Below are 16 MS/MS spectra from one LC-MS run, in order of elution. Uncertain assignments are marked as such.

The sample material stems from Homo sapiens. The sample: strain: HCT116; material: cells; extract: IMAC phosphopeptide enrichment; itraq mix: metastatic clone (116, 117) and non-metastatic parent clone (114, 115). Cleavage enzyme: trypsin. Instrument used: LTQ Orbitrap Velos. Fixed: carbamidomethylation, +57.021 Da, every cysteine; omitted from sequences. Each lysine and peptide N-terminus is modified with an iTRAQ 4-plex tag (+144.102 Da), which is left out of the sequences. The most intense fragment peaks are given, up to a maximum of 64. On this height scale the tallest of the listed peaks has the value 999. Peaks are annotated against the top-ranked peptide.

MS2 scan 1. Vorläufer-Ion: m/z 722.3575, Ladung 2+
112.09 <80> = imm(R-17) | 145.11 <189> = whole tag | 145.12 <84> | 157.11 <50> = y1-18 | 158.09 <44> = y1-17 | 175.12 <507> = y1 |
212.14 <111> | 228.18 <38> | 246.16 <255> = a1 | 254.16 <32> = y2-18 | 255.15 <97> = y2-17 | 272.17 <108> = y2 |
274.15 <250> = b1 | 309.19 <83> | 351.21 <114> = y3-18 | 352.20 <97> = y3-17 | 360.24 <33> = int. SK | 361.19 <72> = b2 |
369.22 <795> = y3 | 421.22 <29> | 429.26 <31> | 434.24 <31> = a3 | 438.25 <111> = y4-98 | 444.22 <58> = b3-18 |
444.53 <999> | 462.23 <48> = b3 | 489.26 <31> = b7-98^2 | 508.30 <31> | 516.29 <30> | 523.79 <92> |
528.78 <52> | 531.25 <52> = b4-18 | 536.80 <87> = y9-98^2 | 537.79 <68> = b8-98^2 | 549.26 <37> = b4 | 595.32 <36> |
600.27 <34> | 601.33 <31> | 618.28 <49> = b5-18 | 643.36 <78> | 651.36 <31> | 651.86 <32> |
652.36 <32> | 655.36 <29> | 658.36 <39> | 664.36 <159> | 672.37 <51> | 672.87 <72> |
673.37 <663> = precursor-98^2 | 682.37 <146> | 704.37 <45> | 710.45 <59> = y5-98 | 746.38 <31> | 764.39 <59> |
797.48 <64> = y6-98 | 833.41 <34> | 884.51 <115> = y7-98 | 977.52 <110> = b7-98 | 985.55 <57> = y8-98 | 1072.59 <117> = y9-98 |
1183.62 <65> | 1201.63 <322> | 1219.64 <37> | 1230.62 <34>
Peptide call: ESTSSKS[Phospho]PPR (confidence 0.99)
Modified residues: phosphorylation on S7; Monoisotopic mass: 1442.7010 Da; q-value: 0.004; Precursor neutral mass: 1442.700 Da

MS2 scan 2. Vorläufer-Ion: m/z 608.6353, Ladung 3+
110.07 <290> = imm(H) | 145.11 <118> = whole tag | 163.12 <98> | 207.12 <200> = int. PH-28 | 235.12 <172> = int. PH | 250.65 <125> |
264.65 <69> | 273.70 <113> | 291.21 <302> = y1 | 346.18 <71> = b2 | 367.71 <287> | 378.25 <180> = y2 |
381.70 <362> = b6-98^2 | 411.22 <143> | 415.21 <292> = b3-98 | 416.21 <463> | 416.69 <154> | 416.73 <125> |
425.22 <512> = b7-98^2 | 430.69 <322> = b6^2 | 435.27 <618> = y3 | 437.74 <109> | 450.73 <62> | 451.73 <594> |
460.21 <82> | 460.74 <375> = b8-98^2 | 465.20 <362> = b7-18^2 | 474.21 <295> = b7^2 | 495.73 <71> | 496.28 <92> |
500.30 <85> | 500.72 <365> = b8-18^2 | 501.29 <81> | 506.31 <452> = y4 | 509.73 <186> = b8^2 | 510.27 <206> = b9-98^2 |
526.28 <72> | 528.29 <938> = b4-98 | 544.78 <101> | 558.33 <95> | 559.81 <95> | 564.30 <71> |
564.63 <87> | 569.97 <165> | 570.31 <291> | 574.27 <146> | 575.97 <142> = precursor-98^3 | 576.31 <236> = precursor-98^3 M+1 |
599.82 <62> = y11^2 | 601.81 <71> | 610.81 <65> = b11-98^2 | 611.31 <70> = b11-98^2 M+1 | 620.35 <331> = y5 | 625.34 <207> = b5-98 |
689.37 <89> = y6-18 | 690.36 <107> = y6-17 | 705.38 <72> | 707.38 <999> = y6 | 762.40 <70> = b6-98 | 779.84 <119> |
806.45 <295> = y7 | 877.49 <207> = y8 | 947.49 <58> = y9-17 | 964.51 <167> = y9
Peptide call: SNS[Phospho]LPHSAVSNAGSK (confidence 0.80) / S[Phospho]NSLPHSAVSNAGSK (confidence 0.20)
Precursor neutral mass: 1822.884 Da

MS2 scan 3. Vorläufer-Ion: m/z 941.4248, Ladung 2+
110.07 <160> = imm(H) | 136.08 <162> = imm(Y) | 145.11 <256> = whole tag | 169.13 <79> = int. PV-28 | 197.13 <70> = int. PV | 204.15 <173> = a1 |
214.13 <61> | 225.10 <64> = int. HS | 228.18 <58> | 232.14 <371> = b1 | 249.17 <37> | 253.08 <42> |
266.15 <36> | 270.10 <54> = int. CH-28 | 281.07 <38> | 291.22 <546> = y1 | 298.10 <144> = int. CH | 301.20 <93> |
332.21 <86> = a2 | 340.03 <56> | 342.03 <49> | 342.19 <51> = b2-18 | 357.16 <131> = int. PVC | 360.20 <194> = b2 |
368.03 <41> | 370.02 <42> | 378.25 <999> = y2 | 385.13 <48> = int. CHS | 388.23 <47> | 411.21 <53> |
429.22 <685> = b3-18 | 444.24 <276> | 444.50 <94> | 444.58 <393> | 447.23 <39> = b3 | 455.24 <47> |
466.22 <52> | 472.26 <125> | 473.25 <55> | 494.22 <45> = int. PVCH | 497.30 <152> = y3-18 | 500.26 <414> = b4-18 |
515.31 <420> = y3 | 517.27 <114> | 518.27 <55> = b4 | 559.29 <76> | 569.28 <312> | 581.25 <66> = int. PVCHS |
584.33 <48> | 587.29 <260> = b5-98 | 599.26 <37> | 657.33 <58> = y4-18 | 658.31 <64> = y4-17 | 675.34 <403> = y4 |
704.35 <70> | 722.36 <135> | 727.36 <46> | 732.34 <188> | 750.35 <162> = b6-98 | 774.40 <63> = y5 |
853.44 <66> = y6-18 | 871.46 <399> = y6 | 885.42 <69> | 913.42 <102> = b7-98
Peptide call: SQSAS[Phospho]YYPVCHSK (confidence 0.95)
Modified residues: phosphorylation on S5; Monoisotopic mass: 1880.8372 Da; Precursor neutral mass: 1880.835 Da

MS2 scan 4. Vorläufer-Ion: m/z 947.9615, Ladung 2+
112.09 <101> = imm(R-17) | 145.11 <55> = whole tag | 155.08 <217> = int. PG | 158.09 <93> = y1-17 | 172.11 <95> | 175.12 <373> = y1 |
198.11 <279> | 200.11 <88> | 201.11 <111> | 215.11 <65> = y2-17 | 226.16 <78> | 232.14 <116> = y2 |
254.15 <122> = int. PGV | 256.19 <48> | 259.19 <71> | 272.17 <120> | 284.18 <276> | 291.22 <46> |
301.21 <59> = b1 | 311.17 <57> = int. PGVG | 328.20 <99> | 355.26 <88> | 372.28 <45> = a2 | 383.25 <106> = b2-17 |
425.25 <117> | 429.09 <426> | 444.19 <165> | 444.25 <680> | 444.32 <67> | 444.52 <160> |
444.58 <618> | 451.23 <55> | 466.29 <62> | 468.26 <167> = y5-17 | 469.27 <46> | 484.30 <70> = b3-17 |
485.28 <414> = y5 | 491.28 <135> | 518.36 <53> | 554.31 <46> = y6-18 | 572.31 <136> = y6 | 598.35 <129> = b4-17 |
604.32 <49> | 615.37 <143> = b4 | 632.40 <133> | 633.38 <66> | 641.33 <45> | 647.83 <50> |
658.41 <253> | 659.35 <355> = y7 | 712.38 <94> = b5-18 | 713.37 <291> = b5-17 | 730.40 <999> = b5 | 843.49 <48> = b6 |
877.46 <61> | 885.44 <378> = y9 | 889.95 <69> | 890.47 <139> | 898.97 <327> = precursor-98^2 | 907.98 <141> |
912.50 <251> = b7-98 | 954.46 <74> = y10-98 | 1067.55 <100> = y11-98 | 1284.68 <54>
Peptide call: RVTNDIS[Phospho]PESSPGVGR (confidence 0.99)
Modified residues: phosphorylation on S7; Monoisotopic mass: 1893.9068 Da; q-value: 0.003; Precursor neutral mass: 1893.908 Da

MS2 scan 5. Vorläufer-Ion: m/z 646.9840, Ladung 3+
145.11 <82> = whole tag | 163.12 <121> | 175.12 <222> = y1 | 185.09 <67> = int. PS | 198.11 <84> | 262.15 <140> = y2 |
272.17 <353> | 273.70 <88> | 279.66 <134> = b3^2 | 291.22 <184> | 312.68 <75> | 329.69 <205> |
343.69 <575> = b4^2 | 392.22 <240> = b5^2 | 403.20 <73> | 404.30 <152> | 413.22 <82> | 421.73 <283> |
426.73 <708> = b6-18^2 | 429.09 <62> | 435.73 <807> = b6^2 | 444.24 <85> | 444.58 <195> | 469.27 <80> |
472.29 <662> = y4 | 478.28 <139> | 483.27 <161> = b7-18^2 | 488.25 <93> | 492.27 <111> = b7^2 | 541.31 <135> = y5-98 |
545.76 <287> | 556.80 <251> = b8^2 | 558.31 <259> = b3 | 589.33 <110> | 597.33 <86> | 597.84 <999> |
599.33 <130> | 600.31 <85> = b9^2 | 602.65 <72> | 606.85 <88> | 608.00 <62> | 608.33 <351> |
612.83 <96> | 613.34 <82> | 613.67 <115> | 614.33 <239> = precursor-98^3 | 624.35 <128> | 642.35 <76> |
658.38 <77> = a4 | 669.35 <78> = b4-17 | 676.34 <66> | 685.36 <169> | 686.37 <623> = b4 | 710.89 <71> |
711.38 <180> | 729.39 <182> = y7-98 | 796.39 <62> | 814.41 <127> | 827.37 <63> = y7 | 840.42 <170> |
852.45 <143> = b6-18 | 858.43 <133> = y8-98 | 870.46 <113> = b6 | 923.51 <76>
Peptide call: RQEQPSIESTS[Phospho]PISR (confidence 0.98)
Modified residues: phosphorylation on S11; Monoisotopic mass: 1937.9330 Da; Precursor neutral mass: 1937.930 Da

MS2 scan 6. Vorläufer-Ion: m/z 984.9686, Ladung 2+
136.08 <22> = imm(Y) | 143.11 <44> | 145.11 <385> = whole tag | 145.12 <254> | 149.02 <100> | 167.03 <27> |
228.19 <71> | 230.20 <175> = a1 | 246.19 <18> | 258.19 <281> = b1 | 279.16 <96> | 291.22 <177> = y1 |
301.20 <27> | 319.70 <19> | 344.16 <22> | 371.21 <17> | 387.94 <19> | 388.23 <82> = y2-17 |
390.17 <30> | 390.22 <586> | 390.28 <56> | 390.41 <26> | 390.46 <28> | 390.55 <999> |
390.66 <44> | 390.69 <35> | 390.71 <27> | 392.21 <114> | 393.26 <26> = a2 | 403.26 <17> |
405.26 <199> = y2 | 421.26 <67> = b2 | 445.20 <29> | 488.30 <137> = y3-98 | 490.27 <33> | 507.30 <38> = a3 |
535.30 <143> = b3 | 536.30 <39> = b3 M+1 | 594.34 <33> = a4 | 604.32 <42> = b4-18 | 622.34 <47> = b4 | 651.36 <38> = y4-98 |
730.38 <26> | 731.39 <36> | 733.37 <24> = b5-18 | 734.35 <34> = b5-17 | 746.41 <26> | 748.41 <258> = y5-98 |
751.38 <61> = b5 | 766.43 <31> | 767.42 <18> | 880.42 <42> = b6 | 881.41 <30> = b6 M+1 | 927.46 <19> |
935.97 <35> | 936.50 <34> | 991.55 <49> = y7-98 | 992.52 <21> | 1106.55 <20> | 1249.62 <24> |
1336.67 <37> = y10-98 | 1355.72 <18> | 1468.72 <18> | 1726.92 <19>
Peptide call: LYNSEESRPYT[Phospho]NK (confidence 0.85) / LYNSEES[Phospho]RPYTNK (confidence 0.15)
Modified residues: phosphorylation on T11; Monoisotopic mass: 1967.9234 Da; Precursor neutral mass: 1967.923 Da

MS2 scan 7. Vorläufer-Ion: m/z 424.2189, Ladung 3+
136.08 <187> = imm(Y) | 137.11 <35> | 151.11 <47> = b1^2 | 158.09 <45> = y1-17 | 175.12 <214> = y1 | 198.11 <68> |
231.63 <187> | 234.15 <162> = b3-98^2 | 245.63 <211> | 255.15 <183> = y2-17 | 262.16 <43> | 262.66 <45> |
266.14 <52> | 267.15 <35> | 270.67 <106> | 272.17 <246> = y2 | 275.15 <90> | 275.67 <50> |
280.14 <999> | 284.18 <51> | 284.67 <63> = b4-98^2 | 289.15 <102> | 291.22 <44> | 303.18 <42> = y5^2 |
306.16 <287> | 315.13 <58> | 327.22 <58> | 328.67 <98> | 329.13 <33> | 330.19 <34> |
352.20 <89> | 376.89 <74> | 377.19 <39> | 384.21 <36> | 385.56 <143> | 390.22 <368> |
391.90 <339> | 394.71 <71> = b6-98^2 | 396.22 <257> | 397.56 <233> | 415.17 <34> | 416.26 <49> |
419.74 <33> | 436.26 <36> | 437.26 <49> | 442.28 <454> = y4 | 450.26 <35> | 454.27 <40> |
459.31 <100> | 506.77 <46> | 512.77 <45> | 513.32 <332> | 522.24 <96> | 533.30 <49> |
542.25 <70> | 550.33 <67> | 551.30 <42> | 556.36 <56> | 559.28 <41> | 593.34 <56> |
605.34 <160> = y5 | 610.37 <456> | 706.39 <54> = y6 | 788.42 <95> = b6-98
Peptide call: RPS[Phospho]TYGIPR (confidence 0.98)
Modified residues: phosphorylation on S3; Monoisotopic mass: 1269.6353 Da; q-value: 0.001; Precursor neutral mass: 1269.635 Da

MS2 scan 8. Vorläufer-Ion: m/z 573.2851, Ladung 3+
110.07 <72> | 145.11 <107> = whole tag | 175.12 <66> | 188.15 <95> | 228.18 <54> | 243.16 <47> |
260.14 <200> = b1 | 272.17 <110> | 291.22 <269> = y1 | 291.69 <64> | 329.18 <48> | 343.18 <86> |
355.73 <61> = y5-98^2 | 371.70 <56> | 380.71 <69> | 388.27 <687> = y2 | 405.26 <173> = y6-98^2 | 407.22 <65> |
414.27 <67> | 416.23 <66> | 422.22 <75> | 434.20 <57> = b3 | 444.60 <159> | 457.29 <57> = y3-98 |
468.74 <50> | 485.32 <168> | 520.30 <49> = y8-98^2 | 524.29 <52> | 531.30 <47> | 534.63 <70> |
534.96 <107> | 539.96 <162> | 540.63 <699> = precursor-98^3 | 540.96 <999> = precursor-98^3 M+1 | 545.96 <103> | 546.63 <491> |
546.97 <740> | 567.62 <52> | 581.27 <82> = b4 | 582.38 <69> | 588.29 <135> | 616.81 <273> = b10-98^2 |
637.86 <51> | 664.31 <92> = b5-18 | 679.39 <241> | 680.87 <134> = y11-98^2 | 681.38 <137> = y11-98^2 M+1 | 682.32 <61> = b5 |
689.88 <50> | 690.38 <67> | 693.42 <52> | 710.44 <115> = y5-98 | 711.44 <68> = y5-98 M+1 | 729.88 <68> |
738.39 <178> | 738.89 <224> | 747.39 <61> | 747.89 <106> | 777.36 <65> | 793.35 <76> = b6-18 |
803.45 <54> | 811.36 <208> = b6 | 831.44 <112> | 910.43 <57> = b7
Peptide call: DSSFTEVPRS[Phospho]PK (confidence 0.99)
Modified residues: phosphorylation on S10; Monoisotopic mass: 1716.8328 Da; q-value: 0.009; Precursor neutral mass: 1716.833 Da

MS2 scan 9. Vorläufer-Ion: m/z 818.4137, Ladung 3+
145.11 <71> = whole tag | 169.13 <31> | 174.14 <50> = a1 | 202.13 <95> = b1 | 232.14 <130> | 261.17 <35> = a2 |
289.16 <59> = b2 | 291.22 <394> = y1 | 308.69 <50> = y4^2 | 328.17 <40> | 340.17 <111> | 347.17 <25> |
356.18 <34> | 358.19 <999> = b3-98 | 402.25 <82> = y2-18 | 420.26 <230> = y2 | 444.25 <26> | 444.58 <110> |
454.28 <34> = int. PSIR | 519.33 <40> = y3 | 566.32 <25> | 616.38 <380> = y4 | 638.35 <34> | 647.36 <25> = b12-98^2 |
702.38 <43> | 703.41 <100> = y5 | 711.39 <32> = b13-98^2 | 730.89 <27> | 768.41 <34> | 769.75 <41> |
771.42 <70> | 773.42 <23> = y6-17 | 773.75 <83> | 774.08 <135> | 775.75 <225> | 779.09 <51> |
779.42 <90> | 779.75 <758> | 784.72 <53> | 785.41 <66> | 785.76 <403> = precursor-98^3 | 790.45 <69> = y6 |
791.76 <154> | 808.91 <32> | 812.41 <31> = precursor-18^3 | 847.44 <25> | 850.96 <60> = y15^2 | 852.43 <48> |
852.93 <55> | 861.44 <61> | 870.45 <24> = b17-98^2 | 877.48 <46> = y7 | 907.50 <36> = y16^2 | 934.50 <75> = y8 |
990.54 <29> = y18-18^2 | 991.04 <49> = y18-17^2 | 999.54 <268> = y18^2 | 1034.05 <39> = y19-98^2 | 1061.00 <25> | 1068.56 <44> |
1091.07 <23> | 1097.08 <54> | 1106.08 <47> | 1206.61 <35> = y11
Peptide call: GSS[Phospho]PSIRPIQGSQGSSSPVEK (confidence 0.95)
Modified residues: phosphorylation on S3; Monoisotopic mass: 2452.2203 Da; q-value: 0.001; Precursor neutral mass: 2452.219 Da

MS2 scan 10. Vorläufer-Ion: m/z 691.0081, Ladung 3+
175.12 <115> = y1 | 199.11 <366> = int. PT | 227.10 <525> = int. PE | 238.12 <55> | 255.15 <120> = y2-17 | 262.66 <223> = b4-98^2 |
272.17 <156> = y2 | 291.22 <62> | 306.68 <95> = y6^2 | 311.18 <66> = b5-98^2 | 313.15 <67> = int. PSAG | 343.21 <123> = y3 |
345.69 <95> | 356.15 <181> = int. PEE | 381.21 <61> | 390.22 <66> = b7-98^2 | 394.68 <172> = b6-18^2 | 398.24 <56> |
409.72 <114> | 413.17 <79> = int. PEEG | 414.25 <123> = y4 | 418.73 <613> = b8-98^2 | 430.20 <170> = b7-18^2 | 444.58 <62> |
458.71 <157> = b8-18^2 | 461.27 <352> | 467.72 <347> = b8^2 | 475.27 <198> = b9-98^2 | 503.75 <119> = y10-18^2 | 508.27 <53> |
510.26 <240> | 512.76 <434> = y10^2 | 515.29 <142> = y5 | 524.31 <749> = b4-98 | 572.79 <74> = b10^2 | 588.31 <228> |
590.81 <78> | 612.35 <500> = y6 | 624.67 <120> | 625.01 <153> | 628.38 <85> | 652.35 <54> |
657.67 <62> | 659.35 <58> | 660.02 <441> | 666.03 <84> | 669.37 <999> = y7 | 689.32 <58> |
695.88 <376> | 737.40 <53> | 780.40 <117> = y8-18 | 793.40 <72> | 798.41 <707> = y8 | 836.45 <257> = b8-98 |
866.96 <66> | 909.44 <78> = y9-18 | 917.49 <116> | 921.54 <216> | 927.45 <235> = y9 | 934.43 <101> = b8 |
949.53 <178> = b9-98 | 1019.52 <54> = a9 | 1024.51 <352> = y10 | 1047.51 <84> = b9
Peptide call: RGPS[Phospho]PSAGLPEEGPTAAPR (confidence 0.98)
Modified residues: phosphorylation on S4; Monoisotopic mass: 2070.0017 Da; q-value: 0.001; Precursor neutral mass: 2070.002 Da

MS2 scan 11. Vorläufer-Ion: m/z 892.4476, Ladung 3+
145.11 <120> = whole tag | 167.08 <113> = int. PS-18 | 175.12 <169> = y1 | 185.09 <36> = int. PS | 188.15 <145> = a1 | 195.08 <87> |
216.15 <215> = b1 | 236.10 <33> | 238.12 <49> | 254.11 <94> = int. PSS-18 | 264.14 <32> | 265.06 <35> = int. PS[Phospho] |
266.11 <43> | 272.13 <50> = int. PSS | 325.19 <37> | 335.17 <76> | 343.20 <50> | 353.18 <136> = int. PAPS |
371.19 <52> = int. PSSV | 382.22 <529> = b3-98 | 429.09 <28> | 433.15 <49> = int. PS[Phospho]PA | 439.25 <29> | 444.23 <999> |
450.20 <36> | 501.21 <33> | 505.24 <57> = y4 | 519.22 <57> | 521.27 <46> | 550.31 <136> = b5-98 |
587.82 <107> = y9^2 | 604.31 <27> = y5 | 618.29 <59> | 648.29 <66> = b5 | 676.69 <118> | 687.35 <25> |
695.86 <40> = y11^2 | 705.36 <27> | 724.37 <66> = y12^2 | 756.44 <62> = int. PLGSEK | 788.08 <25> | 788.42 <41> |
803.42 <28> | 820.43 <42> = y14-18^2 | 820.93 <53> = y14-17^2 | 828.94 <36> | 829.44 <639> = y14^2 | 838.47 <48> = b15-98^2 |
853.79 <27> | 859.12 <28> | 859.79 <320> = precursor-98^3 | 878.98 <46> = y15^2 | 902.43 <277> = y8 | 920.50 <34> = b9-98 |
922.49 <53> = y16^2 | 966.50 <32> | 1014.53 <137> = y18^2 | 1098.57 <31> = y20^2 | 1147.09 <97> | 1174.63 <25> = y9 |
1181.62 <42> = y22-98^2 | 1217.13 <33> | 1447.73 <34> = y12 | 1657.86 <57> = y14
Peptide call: APS[Phospho]PAPSSVPLGSEKPSNVSQDR (confidence 0.99)
Modified residues: phosphorylation on S3; Monoisotopic mass: 2674.3207 Da; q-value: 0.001; Precursor neutral mass: 2674.321 Da

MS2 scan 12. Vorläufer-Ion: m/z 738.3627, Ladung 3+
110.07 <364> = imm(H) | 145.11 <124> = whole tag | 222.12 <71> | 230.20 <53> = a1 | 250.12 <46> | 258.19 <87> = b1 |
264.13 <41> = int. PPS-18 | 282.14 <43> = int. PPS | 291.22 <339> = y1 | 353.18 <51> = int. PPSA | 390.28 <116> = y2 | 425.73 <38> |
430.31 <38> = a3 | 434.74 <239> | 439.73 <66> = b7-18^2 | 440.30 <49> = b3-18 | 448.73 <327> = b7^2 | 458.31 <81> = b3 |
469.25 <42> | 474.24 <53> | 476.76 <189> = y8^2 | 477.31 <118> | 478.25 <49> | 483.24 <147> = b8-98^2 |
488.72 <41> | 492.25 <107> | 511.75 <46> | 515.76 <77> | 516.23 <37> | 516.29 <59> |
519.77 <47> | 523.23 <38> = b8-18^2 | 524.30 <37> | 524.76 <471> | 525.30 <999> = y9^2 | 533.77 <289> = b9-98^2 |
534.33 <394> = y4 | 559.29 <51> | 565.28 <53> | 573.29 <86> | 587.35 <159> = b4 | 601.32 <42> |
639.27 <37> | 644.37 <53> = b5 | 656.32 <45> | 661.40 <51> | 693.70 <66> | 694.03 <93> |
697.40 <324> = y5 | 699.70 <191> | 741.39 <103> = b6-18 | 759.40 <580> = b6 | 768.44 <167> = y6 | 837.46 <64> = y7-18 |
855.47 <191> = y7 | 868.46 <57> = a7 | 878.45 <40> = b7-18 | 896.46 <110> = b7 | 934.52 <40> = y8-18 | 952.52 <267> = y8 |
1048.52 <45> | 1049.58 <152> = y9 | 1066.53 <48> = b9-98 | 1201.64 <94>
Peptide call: LSLEGDHS[Phospho]TPPSAYGSVK (confidence 0.60) / LSLEGDHST[Phospho]PPSAYGSVK (confidence 0.35)
Precursor neutral mass: 2212.066 Da

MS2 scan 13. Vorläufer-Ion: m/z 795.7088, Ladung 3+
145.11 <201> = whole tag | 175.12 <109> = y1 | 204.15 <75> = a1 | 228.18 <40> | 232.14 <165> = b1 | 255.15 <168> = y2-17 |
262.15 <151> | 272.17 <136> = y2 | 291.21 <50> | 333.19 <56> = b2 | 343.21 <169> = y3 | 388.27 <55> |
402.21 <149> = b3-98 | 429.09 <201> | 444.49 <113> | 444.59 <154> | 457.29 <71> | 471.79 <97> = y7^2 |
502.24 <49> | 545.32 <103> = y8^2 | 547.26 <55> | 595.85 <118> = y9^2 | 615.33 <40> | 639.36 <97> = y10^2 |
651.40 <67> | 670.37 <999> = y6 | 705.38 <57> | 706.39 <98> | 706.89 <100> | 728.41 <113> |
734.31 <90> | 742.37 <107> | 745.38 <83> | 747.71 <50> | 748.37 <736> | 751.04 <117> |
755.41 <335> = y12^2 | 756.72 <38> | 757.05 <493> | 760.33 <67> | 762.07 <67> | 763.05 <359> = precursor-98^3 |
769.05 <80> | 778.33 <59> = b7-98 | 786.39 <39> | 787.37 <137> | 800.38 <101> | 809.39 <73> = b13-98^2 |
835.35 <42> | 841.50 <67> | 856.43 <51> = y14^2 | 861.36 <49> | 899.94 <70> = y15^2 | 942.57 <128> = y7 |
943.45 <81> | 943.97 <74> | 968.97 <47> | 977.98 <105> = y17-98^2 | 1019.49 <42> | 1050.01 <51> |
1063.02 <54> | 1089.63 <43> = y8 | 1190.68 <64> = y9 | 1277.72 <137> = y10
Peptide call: STS[Phospho]SSSDTMSTFKPMVAPR (confidence 0.65) / STSS[Phospho]SSDTMSTFKPMVAPR (confidence 0.20) / STSSS[Phospho]SDTMSTFKPMVAPR (confidence 0.10)
Precursor neutral mass: 2384.105 Da

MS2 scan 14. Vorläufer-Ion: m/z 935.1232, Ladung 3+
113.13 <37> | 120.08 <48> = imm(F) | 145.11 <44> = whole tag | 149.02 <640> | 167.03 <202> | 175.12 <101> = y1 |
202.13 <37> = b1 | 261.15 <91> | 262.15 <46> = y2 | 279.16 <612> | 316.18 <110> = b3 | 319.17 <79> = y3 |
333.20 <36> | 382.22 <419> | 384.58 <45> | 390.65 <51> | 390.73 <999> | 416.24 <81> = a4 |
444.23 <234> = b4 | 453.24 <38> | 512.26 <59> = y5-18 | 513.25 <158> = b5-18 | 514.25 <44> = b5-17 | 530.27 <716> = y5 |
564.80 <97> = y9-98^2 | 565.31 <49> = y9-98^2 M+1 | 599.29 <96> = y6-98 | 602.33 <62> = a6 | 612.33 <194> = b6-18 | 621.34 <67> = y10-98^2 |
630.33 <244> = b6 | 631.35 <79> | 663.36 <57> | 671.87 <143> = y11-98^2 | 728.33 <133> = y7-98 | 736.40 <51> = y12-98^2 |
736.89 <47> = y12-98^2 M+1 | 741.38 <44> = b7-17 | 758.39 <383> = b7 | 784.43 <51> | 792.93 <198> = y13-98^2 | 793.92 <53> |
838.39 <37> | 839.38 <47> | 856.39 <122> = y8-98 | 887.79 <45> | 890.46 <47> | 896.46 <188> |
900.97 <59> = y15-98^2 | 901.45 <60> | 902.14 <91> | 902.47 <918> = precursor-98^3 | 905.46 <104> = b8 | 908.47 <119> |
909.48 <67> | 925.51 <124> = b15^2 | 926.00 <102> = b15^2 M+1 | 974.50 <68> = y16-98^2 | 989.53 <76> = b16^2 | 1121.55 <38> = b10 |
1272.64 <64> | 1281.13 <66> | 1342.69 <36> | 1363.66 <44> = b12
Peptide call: GGGQSVQFTDIETLKQES[Phospho]PNGSR (confidence 0.99)
Modified residues: phosphorylation on S18; Monoisotopic mass: 2802.3429 Da; Precursor neutral mass: 2802.348 Da

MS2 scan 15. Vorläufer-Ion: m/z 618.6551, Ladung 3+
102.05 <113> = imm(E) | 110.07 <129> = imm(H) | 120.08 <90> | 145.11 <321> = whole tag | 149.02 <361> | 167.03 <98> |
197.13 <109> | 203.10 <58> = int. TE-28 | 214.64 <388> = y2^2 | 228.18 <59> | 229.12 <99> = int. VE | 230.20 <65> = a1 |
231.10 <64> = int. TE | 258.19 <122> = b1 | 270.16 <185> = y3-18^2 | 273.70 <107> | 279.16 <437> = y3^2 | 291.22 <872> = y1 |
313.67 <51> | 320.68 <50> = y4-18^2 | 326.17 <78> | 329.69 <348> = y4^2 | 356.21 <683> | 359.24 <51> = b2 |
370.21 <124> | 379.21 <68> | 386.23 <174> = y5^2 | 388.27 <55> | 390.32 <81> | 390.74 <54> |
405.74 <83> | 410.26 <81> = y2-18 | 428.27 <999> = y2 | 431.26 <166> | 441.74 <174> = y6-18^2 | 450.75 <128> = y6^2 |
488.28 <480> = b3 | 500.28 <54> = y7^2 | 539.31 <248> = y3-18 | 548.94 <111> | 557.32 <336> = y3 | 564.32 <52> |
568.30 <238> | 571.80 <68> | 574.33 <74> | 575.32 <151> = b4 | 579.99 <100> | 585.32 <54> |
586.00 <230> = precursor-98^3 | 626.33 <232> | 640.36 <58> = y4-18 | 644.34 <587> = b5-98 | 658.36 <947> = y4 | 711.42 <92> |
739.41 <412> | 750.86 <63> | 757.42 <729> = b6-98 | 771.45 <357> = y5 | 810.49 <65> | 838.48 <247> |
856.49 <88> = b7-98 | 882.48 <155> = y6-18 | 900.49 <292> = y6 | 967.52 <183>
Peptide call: ITESS[Phospho]LVEITEHK (confidence 0.95)
Modified residues: phosphorylation on S5; Monoisotopic mass: 1852.9427 Da; Precursor neutral mass: 1852.943 Da

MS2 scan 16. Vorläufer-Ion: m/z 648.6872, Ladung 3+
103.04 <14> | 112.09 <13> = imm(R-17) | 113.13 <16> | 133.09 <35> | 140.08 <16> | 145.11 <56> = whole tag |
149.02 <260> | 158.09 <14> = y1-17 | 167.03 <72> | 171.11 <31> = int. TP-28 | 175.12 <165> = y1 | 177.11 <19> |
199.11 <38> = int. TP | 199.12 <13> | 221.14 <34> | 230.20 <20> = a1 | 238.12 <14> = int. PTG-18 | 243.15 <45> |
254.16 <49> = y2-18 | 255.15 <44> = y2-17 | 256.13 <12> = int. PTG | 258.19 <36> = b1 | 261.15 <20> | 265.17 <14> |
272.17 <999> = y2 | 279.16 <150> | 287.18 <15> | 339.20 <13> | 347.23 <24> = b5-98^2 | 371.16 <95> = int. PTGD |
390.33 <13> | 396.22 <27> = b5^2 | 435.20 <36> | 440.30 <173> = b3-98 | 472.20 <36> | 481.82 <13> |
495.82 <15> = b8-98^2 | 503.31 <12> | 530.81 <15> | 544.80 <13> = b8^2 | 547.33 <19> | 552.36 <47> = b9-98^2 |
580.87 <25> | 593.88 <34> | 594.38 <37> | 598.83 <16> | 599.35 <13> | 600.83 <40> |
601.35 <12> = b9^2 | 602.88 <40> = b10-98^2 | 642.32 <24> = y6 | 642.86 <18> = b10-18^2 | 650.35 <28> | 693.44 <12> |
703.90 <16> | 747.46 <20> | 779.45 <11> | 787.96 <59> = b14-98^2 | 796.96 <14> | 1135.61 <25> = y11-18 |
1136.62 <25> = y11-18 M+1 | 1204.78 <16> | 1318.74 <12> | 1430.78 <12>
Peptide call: LLS[Phospho]PRPSLLTPTGDPR (confidence 0.99)
Modified residues: phosphorylation on S3; Monoisotopic mass: 1943.0363 Da; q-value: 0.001; Precursor neutral mass: 1943.040 Da